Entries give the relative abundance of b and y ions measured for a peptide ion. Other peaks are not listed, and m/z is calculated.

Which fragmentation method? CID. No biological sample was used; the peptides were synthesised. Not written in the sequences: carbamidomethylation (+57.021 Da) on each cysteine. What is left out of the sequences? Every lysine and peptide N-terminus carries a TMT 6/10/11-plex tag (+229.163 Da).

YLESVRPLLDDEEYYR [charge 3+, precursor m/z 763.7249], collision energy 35
<pre>
315.648 / 2 "y4^2"
338.182 / 2 "y2"
393.234 / 16 "b1"
489.285 / 54 "b6^2"
501.246 / 41 "y3"
506.318 / 15 "b2"
537.811 / 11 "b7^2"
551.738 / 2 "y8^2"
594.353 / 9 "b8^2"
608.280 / 6 "y9^2"
630.288 / 34 "y4"
635.360 / 48 "b3"
650.895 / 21 "b9^2"
656.806 / 16 "y10^2"
708.408 / 100 "b10^2"
722.392 / 27 "b4"
734.857 / 11 "y11^2"
759.331 / 7 "y5"
765.922 / 15 "b11^2"
784.391 / 9 "y12^2"
821.461 / 15 "b5"
827.907 / 65 "y13^2"
830.443 / 40 "b12^2"
874.358 / 67 "y6"
892.429 / 7 "y14^2"
894.964 / 50 "b13^2"
948.971 / 30 "y15^2"
976.496 / 54 "b14^2"
977.562 / 20 "b6"
989.385 / 18 "y7"
1058.028 / 23 "b15^2"
1074.615 / 1 "b7"
1102.469 / 15 "y8"
1187.699 / 2 "b8"
1215.553 / 4 "y9"
1312.606 / 34 "y10"
</pre>

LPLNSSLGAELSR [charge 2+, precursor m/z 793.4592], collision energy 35
<pre>
316.672 / 2 "y6^2"
343.254 / 31 "b1"
375.235 / 5 "y3"
553.391 / 3 "b3"
575.315 / 1 "y5"
622.336 / 4 "y12^2"
632.336 / 6 "y6"
667.434 / 4 "b4"
745.420 / 3 "y7"
754.466 / 3 "b5"
832.452 / 4 "y8"
841.498 / 3 "b6"
919.484 / 6 "y9"
954.582 / 4 "b7"
1011.604 / 2 "b8"
1033.527 / 7 "y10"
1082.641 / 3 "b9"
1146.611 / 2 "y11"
1211.683 / 9 "b10"
1243.664 / 100 "y12"
1324.767 / 2 "b11"
1411.799 / 2 "b12"
</pre>

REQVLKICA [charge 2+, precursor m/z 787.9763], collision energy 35
<pre>
250.086 / 1 "y2"
386.271 / 18 "b1"
515.314 / 11 "b2"
606.895 / 100 "b6^2"
643.372 / 10 "b3"
663.437 / 60 "b7^2"
720.428 / 34 "y4"
742.441 / 75 "b4"
743.452 / 60 "b8^2"
833.512 / 19 "y5"
855.525 / 20 "b5"
932.580 / 11 "y6"
1060.639 / 21 "y7"
1189.681 / 28 "y8"
1212.783 / 4 "b6"
1325.867 / 5 "b7"
</pre>

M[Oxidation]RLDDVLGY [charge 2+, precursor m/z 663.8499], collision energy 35
<pre>
381.212 / 40 "b4^2"
438.726 / 100 "b5^2"
488.260 / 40 "b6^2"
544.802 / 100 "b7^2"
573.313 / 80 "b8^2"
</pre>

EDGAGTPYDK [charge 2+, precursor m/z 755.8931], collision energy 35
<pre>
359.213 / 12 "b1"
376.276 / 66 "y1"
474.240 / 100 "b2"
491.303 / 8 "y2"
531.261 / 5 "b3"
602.298 / 8 "b4"
654.366 / 2 "y3"
659.320 / 10 "b5"
760.367 / 3 "b6"
852.466 / 4 "y5"
909.488 / 10 "y6"
980.525 / 3 "y7"
1020.484 / 6 "b8"
1037.547 / 86 "y8"
1135.510 / 46 "b9"
1152.573 / 9 "y9"
</pre>

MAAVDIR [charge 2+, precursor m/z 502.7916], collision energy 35
<pre>
175.119 / 74 "y1"
288.203 / 11 "y2"
322.690 / 1 "y6^2"
361.211 / 56 "b1"
403.230 / 2 "y3"
432.248 / 51 "b2"
573.336 / 35 "y5"
602.353 / 2 "b4"
644.373 / 96 "y6"
717.380 / 100 "b5"
830.464 / 100 "b6"
</pre>

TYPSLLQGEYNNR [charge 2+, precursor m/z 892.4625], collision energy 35
<pre>
331.218 / 19 "b1"
376.670 / 3 "y6^2"
403.205 / 2 "y3"
440.699 / 2 "y7^2"
494.281 / 35 "b2"
566.268 / 27 "y4"
591.334 / 2 "b3"
678.366 / 8 "b4"
695.311 / 2 "y5"
752.332 / 18 "y6"
791.450 / 18 "b5"
880.391 / 11 "y7"
904.534 / 14 "b6"
993.475 / 15 "y8"
1032.593 / 19 "b7"
1089.614 / 4 "b8"
1106.559 / 7 "y9"
1193.591 / 9 "y10"
1218.657 / 24 "b9"
1290.644 / 100 "y11"
1381.720 / 6 "b10"
1453.707 / 27 "y12"
1495.763 / 3 "b11"
1609.806 / 8 "b12"
</pre>

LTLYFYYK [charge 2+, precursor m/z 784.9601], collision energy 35
<pre>
343.254 / 35 "b1"
376.276 / 50 "y1"
425.239 / 1 "y4^2"
444.302 / 56 "b2"
506.771 / 4 "y5^2"
539.339 / 62 "y2"
557.386 / 77 "b3"
563.313 / 3 "y6^2"
613.837 / 6 "y7^2"
702.402 / 79 "y3"
720.449 / 95 "b4"
849.471 / 95 "y4"
867.518 / 51 "b5"
1012.534 / 100 "y5"
1030.581 / 39 "b6"
1125.618 / 39 "y6"
1193.644 / 26 "b7"
1226.666 / 73 "y7"
</pre>